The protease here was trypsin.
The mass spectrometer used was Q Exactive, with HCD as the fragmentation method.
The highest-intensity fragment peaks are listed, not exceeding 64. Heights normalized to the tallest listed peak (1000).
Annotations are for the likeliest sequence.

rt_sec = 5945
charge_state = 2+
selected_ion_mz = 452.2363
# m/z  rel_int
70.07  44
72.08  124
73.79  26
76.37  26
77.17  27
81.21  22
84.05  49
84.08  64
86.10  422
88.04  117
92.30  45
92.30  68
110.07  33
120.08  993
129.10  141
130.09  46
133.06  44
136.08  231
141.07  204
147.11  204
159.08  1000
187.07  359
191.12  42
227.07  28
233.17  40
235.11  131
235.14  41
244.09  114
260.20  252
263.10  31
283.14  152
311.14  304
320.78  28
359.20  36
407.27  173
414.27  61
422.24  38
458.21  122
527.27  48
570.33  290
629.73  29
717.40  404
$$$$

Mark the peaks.
147.11 y1, 260.20 y2, 407.27 y3, 570.33 y4, 717.40 y5, 359.20 y5++, 187.07 b2, 129.10 y1-H2O, 130.09 y1-NH3, 88.04 a1, 159.08 a2, 283.14 internal FY-CO, 311.14 internal FY, 458.21 internal FYF, 84.08 immonium K-NH3, 86.10 immonium L/I, 120.08 immonium F, 136.08 immonium Y

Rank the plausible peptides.
1) DAFYFLK (prob. 0.99)